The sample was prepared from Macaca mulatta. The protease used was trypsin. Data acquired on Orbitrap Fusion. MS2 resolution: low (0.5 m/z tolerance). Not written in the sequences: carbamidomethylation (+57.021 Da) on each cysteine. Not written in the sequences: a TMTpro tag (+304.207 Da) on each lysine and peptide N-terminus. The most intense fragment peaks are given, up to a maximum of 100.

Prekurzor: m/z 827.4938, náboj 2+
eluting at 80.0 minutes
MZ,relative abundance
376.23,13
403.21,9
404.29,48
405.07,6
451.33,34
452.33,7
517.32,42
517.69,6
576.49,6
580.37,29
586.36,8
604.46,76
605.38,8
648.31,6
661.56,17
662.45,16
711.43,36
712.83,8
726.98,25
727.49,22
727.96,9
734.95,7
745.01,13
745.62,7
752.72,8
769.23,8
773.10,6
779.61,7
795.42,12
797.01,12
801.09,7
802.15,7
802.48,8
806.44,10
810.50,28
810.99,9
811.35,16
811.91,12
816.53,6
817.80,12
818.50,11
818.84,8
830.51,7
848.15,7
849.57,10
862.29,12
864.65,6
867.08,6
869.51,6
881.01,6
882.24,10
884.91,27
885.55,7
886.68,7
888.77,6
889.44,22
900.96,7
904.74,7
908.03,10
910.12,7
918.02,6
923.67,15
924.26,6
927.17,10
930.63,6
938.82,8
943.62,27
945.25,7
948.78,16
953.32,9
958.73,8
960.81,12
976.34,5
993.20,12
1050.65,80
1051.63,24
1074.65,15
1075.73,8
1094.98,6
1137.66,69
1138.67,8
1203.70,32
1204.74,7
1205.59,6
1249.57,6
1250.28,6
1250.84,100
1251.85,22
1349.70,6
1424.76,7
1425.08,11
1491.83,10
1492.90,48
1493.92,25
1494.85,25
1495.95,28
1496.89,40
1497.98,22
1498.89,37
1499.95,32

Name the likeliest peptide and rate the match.
VISPEIMEK 99%

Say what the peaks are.
376.23 a1 | 404.29 b1 | 451.33 y1 | 452.33 y1+i | 517.32 b2 | 576.49 a3 | 580.37 y2 | 586.36 b3-18 | 604.46 b3 | 605.38 b3+i | 711.43 y3 | 802.48 a5 | 818.50 precursor-18^2 | 830.51 b5 | 943.62 b6 | 1050.65 y6 | 1051.63 y6+i | 1074.65 b7 | 1075.73 b7+i | 1137.66 y7 | 1138.67 y7+i | 1203.70 b8 | 1204.74 b8+i | 1250.84 y8 | 1251.85 y8+i

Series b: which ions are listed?
b1, b2, b3, b5, b6, b7 and b8.

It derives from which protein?
Complement factor H (CFH, H9H3P6), residues 1168 to 1176 (not unique: other genes encoding it, 2).